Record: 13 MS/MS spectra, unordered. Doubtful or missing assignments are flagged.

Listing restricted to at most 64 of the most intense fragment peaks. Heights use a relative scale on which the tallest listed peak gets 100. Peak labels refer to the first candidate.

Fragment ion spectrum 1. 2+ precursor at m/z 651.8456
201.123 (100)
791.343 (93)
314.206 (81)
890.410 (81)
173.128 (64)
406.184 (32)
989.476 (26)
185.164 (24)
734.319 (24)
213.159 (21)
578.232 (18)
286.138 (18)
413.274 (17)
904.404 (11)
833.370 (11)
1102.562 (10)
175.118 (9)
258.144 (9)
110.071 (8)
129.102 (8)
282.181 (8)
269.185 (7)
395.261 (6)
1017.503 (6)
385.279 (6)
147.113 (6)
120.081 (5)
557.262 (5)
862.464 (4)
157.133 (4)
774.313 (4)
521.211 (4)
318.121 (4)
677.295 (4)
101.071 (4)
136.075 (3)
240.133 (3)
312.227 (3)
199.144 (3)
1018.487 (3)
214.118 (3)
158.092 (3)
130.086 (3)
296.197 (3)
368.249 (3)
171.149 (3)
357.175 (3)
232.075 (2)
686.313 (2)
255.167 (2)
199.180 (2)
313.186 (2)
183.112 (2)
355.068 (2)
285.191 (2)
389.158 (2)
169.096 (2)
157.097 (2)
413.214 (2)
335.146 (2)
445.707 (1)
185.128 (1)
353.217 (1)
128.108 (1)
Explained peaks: y1+ +R 175.118, y8+ 890.410, y8++ 445.707, y9+ +V 989.476, y10+ +L 1102.562, b2+ +LS 201.123, b3+ +L 314.206, b4+ +V 413.274, y1-NH3+ 158.092, b2-H2O+ 183.112, b3-H2O+ 296.197, b4-H2O+ 395.261, a2+ 173.128, a4+ 385.279, int(LV-CO) 185.164, int(LV) 213.159, int(AAA) 214.118, immonium Q 101.071
Peptide candidates:
1. LSLVN[+0.9840]QQAAAMR | 0.25
2. LSLVNQQ[+0.9840]AAAMR | 0.10
3. LSLVNQ[+0.9840]QAAAMR | 0.10
Same sequence; the site is what is uncertain.

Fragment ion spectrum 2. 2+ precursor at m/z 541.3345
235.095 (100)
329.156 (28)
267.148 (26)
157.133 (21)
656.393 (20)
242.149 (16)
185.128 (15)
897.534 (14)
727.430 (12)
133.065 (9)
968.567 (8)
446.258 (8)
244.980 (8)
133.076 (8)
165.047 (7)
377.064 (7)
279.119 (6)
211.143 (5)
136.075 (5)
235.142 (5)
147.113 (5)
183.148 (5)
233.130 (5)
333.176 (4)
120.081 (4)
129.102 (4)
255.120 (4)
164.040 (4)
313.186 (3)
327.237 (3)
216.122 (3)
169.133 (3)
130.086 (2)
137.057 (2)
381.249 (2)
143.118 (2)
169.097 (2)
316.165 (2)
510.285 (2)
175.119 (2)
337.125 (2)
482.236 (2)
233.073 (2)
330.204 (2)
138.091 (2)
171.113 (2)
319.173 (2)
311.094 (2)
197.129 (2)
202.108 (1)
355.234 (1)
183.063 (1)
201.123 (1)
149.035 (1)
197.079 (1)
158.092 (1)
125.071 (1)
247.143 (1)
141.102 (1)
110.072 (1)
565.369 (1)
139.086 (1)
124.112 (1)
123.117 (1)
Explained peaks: y1+ +K 147.113, y3+ +GE 333.176, y4+ +L 446.258, y6+ +PI 656.393, y7+ +A 727.430, y9+ +GL 897.534, y10+ +A 968.567, b2+ +IA 185.128, b3+ +G 242.149, b4+ +L 355.234, y1-H2O+ 129.102, y1-NH3+ 130.086, a2+ 157.133, a4+ 327.237, int(AGLA) 313.186, int(PILG) 381.249
Peptide candidates:
1. IAGLAPILGEK | 0.99

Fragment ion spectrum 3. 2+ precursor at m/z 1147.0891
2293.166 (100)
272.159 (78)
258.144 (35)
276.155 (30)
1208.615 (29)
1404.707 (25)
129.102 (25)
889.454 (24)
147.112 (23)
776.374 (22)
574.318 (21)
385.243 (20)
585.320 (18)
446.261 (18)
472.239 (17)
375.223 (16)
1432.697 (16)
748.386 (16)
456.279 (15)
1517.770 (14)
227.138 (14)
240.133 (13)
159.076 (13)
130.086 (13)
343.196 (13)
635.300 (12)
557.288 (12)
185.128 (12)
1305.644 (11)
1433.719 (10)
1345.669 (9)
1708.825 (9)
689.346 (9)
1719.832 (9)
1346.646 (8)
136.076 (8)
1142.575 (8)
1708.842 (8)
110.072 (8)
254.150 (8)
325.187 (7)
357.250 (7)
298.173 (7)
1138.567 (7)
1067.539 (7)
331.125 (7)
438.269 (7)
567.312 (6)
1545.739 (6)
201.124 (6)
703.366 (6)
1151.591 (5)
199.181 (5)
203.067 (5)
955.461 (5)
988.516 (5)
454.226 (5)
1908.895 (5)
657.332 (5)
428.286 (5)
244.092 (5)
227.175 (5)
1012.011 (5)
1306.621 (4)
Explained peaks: -
Peptide candidates: no peptide assigned

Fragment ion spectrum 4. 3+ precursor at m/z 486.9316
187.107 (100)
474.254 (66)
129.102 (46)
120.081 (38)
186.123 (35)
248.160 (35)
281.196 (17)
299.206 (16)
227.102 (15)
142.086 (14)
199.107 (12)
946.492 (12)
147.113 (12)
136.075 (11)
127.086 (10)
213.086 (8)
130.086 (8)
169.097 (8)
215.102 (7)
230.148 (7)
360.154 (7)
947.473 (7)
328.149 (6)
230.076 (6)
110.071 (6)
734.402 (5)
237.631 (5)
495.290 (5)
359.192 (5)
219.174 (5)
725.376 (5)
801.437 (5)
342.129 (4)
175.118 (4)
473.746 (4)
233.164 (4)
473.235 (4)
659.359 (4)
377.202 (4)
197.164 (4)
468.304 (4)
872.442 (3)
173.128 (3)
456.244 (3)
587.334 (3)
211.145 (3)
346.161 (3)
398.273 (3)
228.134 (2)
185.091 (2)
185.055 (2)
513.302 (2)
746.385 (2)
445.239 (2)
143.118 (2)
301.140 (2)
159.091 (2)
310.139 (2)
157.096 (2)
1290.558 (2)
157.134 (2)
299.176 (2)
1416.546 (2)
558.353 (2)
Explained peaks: -
Peptide candidates: no peptide assigned

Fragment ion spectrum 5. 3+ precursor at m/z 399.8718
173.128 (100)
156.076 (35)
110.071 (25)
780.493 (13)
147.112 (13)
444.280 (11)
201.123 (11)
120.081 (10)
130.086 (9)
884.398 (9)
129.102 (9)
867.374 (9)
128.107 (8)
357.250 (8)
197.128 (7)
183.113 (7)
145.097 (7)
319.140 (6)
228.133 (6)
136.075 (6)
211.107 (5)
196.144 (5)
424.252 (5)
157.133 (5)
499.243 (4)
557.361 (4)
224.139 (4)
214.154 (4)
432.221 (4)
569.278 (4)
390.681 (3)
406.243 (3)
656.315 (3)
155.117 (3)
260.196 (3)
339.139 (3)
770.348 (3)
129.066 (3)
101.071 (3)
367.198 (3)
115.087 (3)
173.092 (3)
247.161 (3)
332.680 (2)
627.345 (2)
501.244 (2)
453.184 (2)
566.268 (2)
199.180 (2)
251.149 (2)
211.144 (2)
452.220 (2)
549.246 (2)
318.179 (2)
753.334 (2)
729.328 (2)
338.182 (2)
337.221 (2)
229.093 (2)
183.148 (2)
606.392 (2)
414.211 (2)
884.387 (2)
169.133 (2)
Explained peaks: y1+ +H 156.076, y2+ +Y 319.140, y3+ +L 432.221, y4+ +H 569.278, y5+ +S 656.315, y6+ +N 770.348, y7+ +N 884.398, y8++ +L 499.243, b2+ +SL 201.123, y3-H2O+ 414.211, y6-NH3+ 753.334, y7-NH3+ 867.374, b2-H2O+ 183.113, a2+ 173.128, int(LN) 228.133, int(NN) 229.093, int(HL) 251.149, int(SHL) 338.182, int(NSH) 339.139, int(NSHL) 452.220, int(NNSH) 453.184, int(SHLY) 501.244, immonium H 110.071, immonium Y 136.075
Peptide candidates:
1. SLLNNSHLYH | 0.99

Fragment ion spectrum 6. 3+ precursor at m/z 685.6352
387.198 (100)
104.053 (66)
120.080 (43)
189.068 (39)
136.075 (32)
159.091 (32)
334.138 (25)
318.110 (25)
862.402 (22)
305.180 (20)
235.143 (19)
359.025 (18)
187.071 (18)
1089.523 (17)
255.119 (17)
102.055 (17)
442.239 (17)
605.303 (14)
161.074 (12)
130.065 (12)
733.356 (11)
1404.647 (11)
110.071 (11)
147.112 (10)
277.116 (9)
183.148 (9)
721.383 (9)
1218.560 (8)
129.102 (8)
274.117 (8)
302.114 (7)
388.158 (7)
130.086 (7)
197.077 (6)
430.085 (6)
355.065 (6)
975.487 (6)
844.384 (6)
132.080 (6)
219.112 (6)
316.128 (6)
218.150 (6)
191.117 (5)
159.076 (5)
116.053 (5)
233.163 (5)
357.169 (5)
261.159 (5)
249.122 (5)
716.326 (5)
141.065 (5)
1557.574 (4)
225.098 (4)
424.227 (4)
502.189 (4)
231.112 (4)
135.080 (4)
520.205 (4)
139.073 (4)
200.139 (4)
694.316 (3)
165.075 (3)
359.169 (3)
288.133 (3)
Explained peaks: y1+ +K 147.112, y2+ +A 218.150, y3+ +S 305.180, y4+ +H 442.239, y5+ +Y 605.303, y6+ +Q 733.356, y7+ +E 862.402, y8+ +L 975.487, y9+ +N 1089.523, y10+ +E 1218.560, y11+ +W 1404.647, b2+ +MG 189.068, b3+ +Q[+0.9840] 318.110, y1-H2O+ 129.102, y1-NH3+ 130.086, y2-H2O+ 200.139, y4-H2O+ 424.227, y6-NH3+ 716.326, y7-H2O+ 844.384, y11-NH3++ 694.316, a2+ 161.074, int(SA-H2O) 141.065, int(SA) 159.076, int(GQ[+0.9840]) 187.071, int(FA-CO) 191.117, int(FA) 219.112, int(HS) 225.098, int(Q[+0.9840]F-CO) 249.122, int(DW-CO) 274.117, int(Q[+0.9840]F) 277.116, int(WE-CO) 288.133, int(DW) 302.114, int(WE) 316.128, int(GQ[+0.9840]F) 334.138, int(YHS) 388.158, int(ADWE) 502.189, immonium E 102.055, immonium M 104.053, immonium H 110.071, immonium F 120.080, immonium Y 136.075, immonium W 159.091
Peptide candidates:
1. MGQ[+0.9840]FADWENLEQYHSAK | 0.99

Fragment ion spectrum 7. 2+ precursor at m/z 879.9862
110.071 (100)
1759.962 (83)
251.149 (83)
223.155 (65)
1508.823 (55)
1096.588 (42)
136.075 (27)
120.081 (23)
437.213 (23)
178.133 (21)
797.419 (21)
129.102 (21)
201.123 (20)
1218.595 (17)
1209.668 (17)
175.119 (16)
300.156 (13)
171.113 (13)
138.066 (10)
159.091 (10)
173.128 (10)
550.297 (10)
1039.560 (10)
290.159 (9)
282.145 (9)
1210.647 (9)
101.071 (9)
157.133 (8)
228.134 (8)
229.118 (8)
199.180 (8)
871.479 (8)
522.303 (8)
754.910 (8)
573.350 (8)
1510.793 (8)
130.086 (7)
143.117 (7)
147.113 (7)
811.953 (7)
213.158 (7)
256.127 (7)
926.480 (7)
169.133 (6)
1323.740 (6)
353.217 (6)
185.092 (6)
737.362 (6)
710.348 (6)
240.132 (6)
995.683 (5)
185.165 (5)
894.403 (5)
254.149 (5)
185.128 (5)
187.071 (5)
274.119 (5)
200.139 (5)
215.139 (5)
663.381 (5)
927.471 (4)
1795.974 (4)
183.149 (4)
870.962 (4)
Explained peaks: -
Peptide candidates: not identified

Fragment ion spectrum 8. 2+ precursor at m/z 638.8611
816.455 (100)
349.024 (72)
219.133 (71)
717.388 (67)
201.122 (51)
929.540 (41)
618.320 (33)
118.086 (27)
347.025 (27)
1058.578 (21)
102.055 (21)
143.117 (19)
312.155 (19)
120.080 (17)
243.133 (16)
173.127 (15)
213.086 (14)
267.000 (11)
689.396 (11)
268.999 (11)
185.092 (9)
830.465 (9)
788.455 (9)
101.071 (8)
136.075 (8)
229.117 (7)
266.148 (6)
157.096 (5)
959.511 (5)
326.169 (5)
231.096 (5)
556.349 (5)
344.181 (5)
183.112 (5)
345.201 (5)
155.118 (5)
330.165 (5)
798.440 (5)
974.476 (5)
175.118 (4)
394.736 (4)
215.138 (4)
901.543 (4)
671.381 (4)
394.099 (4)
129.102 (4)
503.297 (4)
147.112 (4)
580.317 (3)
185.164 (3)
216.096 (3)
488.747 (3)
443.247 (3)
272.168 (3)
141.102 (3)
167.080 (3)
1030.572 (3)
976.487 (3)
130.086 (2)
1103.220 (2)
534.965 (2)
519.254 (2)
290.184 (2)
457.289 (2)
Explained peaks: y1+ +V 118.086, y2+ +T 219.133, b2+ +VG 157.096, b6+ 618.320, b7+ +V 717.388, b8+ +V 816.455, b9+ +L 929.540, b10+ +E 1058.578, b11++ +T 580.317, y2-H2O+ 201.122, y3-H2O+ 330.165, y4-H2O+ 443.247, b8-H2O+ 798.440, a2+ 129.102, a7+ 689.396, a9+ 901.543, int(ET-H2O) 213.086, int(LE-CO) 215.138, int(D[+14.0157]V) 229.117, int(ET) 231.096, int(LE) 243.133, int(LET-H2O) 326.169, int(LET) 344.181, immonium E 102.055, immonium F 120.080
Peptide candidates:
1. VGGFKD[+14.0157]VVLETV | 0.45
2. VGGFK[+14.0157]DVVLETV | 0.40
Same sequence; the site is what is uncertain.

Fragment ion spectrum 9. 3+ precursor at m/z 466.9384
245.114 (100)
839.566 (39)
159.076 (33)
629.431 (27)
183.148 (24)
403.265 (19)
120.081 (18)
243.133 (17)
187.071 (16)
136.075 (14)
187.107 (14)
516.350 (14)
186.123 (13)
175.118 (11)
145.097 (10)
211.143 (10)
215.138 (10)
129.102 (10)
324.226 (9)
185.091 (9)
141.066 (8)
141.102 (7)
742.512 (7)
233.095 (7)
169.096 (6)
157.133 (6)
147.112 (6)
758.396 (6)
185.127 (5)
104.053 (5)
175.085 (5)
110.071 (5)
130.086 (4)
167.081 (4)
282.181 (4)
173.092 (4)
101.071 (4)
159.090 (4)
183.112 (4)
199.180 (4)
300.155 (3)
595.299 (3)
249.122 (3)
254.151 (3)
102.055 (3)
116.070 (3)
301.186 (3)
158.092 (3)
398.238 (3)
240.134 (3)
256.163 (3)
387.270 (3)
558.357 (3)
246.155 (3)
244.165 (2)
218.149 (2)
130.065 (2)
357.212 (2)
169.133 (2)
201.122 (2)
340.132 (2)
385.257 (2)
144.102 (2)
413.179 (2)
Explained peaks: y1+ +K 147.112, y2+ +P 244.165, y3+ +G 301.186, y7+ 758.396, b2+ +TA 173.092, b4+ +LA 357.212, y1-H2O+ 129.102, y1-NH3+ 130.086, a2+ 145.097, immonium Q 101.071, immonium E 102.055
Peptide candidates:
1. TALALAVSQELGPK at M+1 | 0.70
2. ELNLNDALLQKK | 0.10
Different peptides fit this precursor.

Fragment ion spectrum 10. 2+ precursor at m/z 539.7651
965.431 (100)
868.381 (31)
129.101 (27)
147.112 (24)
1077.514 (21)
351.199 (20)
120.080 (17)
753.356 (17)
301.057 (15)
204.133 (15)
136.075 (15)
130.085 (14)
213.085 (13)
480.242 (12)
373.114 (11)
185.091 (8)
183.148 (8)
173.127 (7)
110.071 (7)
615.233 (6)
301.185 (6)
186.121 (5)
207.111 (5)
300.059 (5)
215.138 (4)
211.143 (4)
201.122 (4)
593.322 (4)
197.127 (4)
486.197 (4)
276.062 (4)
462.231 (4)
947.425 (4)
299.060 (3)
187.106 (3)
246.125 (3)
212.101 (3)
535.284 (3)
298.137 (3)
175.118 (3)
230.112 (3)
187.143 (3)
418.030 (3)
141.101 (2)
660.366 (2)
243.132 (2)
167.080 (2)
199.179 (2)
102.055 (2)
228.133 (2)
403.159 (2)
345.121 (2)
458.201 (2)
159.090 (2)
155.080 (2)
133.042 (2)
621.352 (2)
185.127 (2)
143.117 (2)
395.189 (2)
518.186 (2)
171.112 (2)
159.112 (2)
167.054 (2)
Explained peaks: -
Peptide candidates: unknown

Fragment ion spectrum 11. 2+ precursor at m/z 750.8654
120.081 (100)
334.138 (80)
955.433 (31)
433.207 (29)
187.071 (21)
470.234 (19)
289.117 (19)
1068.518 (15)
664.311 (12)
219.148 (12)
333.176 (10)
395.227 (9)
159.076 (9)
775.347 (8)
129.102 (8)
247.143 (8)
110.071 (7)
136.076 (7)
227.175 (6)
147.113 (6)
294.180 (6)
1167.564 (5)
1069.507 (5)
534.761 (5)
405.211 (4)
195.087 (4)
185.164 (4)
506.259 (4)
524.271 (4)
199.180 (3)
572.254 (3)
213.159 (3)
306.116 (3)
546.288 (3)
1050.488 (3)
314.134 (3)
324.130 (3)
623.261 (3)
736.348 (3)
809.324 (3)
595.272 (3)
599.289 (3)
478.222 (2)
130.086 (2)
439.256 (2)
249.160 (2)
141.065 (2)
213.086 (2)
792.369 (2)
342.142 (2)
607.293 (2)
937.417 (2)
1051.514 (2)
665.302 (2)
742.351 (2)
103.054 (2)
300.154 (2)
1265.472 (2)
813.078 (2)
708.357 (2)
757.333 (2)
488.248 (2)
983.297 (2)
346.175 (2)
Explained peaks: -
Peptide candidates: no peptide assigned

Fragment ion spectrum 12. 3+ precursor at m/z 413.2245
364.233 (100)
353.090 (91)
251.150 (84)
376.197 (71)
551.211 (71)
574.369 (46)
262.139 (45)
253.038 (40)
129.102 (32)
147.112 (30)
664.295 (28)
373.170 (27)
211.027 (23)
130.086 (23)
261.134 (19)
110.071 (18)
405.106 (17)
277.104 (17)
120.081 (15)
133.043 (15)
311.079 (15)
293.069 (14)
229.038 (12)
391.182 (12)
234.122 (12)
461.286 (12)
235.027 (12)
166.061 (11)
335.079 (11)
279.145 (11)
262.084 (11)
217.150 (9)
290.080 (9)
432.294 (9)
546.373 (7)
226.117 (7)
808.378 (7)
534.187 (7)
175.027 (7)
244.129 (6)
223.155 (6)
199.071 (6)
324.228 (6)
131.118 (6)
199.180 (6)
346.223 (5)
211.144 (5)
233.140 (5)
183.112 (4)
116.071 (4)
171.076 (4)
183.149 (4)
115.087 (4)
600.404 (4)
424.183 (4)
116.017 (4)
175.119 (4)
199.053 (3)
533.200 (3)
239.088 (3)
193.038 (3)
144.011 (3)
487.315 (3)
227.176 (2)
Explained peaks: y1+ +K 147.112, y2+ +D 262.139, y3+ +E 391.182, y4+ +C[+57.0215] 551.211, y5+ +L 664.295, b2+ +LH 251.150, b3+ +L 364.233, b4+ +P 461.286, b5+ +L 574.369, y1-H2O+ 129.102, y1-NH3+ 130.086, y2-H2O+ 244.129, y3-H2O+ 373.170, y4-H2O+ 533.200, y4-NH3+ 534.187, b2-H2O+ 233.140, b3-H2O+ 346.223, a2+ 223.155, a5+ 546.373, int(LP-CO) 183.149, int(LL-CO) 199.180, int(LP) 211.144, int(LL) 227.176, int(C[+57.0215]E-CO) 262.084, int(C[+57.0215]E) 290.080, int(LPL) 324.228, int(C[+57.0215]ED) 405.106, immonium H 110.071, immonium C(cam) 133.043
Peptide candidates:
1. LHLPLLC[+57.0215]EDK | 0.99

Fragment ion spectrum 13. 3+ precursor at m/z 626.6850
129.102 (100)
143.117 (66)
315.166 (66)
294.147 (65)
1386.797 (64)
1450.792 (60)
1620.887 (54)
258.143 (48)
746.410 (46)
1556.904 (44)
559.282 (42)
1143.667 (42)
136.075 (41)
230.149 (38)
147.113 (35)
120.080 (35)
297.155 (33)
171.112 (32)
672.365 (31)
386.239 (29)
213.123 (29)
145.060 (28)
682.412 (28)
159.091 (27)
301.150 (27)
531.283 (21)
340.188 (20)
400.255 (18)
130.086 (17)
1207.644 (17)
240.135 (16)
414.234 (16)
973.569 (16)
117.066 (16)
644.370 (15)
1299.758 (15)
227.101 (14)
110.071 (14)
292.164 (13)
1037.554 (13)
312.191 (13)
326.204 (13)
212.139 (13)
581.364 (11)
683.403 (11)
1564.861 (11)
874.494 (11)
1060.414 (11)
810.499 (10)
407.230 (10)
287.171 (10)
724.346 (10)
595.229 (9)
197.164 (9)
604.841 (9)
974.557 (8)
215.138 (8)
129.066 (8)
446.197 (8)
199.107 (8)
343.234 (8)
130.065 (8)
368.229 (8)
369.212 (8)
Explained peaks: -
Peptide candidates: unidentified

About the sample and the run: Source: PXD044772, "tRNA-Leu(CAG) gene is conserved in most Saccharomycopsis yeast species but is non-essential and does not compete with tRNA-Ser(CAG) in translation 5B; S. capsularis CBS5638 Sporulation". The sample was obtained from Saccharomycopsis capsularis. The study asks whether the conserved tRNA-Leu(CAG) gene in Saccharomycopsis yeasts causes CUG codons to be read as leucine as well as serine, especially during meiosis and sporulation. This dataset holds label-free proteomics of sporulating Saccharomycopsis capsularis CBS5638 cultures, processed either as column-fractionated peptides or as whole cell lysates. The aim is to detect which amino acid is found at CUG codon sites. Cells from sporulation plates (YM agar, 25°C, 24 days) lysed and digested with LysC/trypsin using the Preomics iST kit, with or without iST column fractionation; C18 nanoLC (60 or 180 min) on Q Exactive, data-dependent top-12 HCD. The protease here was trypsin. Data were collected on Q Exactive. Fragments with a clear isotope pattern were recalculated as singly charged ions.